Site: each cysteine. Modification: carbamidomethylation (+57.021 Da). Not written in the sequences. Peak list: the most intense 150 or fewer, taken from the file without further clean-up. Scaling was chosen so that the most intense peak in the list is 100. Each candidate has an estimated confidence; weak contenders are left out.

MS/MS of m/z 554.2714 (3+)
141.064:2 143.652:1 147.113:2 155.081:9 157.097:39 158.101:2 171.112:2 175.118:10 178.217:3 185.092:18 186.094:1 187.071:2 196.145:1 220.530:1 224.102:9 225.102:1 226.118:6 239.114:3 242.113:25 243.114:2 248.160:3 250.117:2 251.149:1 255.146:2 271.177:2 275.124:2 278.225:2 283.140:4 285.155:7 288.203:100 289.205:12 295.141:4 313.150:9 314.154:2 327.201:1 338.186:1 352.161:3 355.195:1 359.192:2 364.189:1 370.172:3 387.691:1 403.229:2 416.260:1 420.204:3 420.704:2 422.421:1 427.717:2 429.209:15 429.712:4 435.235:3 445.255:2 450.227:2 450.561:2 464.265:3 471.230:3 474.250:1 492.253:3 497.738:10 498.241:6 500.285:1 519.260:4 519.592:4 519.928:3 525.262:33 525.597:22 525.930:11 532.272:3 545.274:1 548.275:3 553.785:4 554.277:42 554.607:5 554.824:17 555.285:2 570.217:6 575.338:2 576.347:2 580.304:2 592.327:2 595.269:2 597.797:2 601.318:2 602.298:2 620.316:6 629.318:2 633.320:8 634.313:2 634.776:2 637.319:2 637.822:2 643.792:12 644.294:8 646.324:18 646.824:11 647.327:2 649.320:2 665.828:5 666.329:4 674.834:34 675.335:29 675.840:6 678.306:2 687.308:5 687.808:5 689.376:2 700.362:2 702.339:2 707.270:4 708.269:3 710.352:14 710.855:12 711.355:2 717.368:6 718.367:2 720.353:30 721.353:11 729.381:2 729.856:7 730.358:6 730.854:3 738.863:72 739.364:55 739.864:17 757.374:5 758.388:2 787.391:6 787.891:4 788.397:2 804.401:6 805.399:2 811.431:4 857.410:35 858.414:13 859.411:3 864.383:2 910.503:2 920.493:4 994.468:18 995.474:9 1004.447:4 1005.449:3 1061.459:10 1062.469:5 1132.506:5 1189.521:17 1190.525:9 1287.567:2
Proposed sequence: SPGAGPSLHHSTEDLR (confident, 99%)
Mods: none
Elemental formula: C69H109N23O25
Calculated monoisotopic mass: 1659.7965 Da
Error: -2.5 ppm
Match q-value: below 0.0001
Observed mass: 1659.792 Da
Order taken from the database: S7-L8
Peak labels:
ion	m/z
y2	288.203
y14^2	738.863
y14^2 isotope	739.364
a2	157.097
y7	857.410
y12^2	674.834
y15^3	525.262
y6	720.353
y12^2 isotope	675.335
b3	242.113
y15^3 isotope	525.597
y11^2	646.324
b2	185.092
y8	994.468
y14^2 2nd isotope	739.864
y7^2	429.209
y13^2	710.352
y7 isotope	858.414
y2 isotope	289.205
y13^2 isotope	710.855
y6 isotope	721.353
y15^3 2nd isotope	525.930
y11^2 isotope	646.824
y1	175.118
y8^2	497.738
y8 isotope	995.474
b3-18	224.102
b4	313.150
internal PG	155.081
y5	633.320
y14-18^2	729.856
a4	285.155
y8^2 isotope	498.241
y12^2 2nd isotope	675.840
internal PGA	226.118
y15^2	787.391
b9	804.401
y14-18^2 isotope	730.358
y12-18^2	665.828
b14^2	687.308
b14^2 isotope	687.808
y12-18^2 isotope	666.329
internal PGAG	283.140
b4-18	295.141
y7^2 isotope	429.712
y15^2 isotope	787.891
y7-18^2	420.204
b10^2	471.230
b5-18	352.161
y7 2nd isotope	859.411
p-18^3	548.275
b5	370.172
internal PSLH	435.235
y4	532.272
y14-18^2 2nd isotope	730.854
y13^2 2nd isotope	711.355
y7-18^2 isotope	420.704
y6-18	702.339
y11-18^2	637.319
y11-18^2 isotope	637.822
y3	403.229
y11^2 2nd isotope	647.327
b9 isotope	805.399
internal HH	275.124
y10^2	597.797
y2-17	271.177
y15^2 2nd isotope	788.397
b3 isotope	243.114
a2 isotope	158.101
b14-18^2	678.306
b4 isotope	314.154
y9-18^2	545.274
internal LH	251.149
internal GPSL	355.195
b2 isotope	186.094

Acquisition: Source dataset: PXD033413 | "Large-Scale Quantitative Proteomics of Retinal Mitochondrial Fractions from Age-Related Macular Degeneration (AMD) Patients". Species sampled: Homo sapiens. Sample conditions: material: retinal pigment epithelium, organelle-enriched fraction; clinical group: no AMD (Minnesota Grading System stage 1). Proteolytic enzyme: trypsin. Instrument used: Orbitrap Fusion Lumos.